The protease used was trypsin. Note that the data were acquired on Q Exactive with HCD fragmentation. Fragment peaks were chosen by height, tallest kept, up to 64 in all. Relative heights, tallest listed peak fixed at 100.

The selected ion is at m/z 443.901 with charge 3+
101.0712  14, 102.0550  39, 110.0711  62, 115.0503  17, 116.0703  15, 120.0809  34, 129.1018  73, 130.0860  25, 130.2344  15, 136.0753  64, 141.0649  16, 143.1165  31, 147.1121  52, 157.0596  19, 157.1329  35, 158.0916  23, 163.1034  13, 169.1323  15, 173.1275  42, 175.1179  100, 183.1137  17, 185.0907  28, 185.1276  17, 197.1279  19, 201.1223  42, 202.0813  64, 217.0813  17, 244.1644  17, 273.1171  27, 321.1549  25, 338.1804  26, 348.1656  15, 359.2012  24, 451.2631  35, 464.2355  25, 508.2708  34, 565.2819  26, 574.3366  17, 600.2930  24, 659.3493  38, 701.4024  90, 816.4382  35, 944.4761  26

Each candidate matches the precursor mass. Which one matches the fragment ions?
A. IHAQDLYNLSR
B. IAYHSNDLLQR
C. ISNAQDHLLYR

The peptide is ISNAQDHLLYR (C).

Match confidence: 0.99
Fragment matches:
y1	175.12
y2	338.18
y3	451.26
y5	701.40
y6	816.44
y7	944.48
y8++	508.27
y9++	565.28
b2	201.12
y1-NH3	158.09
y2-NH3	321.15
y7-NH3++	464.24
y10-NH3++	600.29
b2-H2O	183.11
a2	173.13
int(SN)	202.08
int(SNA)	273.12
immonium Q	101.07
immonium H	110.07
immonium Y	136.08